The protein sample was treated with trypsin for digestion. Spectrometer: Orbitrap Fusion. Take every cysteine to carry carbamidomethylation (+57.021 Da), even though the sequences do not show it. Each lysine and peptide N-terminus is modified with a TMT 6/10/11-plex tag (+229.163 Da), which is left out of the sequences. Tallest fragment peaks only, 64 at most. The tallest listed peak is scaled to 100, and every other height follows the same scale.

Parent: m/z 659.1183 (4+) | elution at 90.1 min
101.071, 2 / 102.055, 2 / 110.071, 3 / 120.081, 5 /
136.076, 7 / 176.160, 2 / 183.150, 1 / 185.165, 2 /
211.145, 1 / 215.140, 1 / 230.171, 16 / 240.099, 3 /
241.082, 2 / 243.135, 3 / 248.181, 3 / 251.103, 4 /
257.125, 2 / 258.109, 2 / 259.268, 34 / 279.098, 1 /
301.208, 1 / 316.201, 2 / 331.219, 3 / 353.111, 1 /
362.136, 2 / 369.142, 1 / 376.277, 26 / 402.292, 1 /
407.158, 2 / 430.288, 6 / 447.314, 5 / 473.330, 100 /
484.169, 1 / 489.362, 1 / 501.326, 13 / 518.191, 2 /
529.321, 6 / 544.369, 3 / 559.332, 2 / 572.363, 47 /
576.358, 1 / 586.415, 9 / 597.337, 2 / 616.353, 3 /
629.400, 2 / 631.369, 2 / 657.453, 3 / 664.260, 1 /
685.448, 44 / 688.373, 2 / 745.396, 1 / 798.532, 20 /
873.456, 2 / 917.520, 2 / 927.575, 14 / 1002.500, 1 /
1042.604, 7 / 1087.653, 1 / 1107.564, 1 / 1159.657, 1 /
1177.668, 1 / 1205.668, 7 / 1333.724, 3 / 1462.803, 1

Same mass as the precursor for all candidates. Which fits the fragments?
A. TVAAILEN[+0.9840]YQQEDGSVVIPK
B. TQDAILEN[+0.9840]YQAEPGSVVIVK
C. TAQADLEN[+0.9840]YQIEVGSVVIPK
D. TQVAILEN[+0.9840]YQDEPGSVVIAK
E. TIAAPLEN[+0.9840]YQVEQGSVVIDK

TVAAILEN[+0.9840]YQQEDGSVVIPK, choice A.

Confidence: 99%
Ion assignments: [(101.071, "imm(Q)"), (102.055, "imm(E)"), (136.076, "imm(Y)"), (183.150, "IP-CO internal"), (211.145, "IP internal"), (215.140, "LE-CO internal"), (230.171, "intact tag"), (240.099, "QE-H2O internal"), (243.135, "LE internal"), (251.103, "N[+0.9840]Y-CO internal"), (257.125, "QQ internal"), (258.109, "QE internal"), (279.098, "N[+0.9840]Y internal"), (331.219, "b1"), (376.277, "y1"), (402.292, "a2"), (407.158, "N[+0.9840]YQ internal"), (430.288, "b2"), (473.330, "y2"), (501.326, "b3"), (544.369, "a4"), (572.363, "b4"), (586.415, "y3"), (657.453, "a5"), (685.448, "b5"), (798.532, "b6"), (927.575, "b7"), (1042.604, "b8"), (1177.668, "a9"), (1205.668, "b9"), (1333.724, "b10")]